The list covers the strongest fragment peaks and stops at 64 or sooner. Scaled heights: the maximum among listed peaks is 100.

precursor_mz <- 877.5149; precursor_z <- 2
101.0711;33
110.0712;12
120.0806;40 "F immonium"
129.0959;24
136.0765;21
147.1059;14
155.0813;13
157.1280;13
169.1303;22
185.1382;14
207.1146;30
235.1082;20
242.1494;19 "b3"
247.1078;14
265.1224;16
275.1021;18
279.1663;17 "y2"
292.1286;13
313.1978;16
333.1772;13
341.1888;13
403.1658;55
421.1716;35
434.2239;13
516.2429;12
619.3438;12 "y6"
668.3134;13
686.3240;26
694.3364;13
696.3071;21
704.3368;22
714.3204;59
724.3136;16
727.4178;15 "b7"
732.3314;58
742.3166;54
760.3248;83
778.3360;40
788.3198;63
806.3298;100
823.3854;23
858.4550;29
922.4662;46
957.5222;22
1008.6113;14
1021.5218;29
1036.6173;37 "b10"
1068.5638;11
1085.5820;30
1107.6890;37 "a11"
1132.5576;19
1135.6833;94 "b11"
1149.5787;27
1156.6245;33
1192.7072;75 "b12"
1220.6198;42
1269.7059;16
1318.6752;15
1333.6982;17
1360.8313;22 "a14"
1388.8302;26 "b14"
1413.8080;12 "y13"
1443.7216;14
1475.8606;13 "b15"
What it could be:
#1 ALGVETRPVLVGPVSFL - 0.99
Modifications: none
Formula: C82H136N20O22
Error: +0.8 ppm
Matched intensity: 23%
Cleavages seen: 8 of 16
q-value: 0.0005
Observed mass: 1753.015 Da
Specificity: one end was not made by the enzyme
Order not fixed by the main ion series: A1-G3, E5-R7, P8-L10, P13-V14, F16-L17

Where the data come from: The enzyme used for digestion was trypsin.